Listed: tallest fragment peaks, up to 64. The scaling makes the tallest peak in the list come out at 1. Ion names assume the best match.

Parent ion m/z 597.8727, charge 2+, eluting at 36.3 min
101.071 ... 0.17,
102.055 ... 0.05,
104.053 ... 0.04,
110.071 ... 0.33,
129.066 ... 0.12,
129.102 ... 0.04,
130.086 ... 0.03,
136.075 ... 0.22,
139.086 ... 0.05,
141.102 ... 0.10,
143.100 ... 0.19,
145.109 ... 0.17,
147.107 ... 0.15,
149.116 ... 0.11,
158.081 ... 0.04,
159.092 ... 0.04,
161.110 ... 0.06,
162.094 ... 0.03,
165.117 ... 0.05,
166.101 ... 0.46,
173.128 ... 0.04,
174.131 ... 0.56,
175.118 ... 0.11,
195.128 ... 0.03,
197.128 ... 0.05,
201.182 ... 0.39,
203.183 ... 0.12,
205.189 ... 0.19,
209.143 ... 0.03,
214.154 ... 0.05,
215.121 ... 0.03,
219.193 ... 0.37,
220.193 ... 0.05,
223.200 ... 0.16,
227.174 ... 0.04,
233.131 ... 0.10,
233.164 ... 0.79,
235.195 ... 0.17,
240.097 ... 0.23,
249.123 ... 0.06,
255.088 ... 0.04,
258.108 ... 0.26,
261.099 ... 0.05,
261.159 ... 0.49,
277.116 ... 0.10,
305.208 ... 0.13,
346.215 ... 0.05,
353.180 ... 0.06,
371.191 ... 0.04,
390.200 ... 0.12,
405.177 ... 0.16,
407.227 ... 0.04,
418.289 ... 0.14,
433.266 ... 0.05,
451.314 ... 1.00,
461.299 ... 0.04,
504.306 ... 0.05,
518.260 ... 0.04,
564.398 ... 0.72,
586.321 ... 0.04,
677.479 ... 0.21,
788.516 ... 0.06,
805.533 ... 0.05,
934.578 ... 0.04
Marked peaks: 451.314 -> y1 +K(itraq8), 564.398 -> y2 +L, 677.479 -> y3 +I, 805.533 -> y4 +Q, 934.578 -> y5 +E, 261.159 -> b2 +LF, 390.200 -> b3 +E, 518.260 -> b4 +Q, 788.516 -> y4-NH3, 233.164 -> a2, 353.180 -> int EQI-H2O, 371.191 -> int EQI, 101.071 -> immonium Q, 102.055 -> immonium E, 305.208 -> intact tag
Best hit: LFEQILK(itraq8)
Reliability: 0.95
Monoisotopic mass: 1193.7327 Da; Precursor mass error: -1.5 ppm; Cleavages seen: 5 of 6; Observed mass: 1193.731 Da; Order taken from the database: L1-F2

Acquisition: Protease used: trypsin. The spectra were recorded on Q Exactive.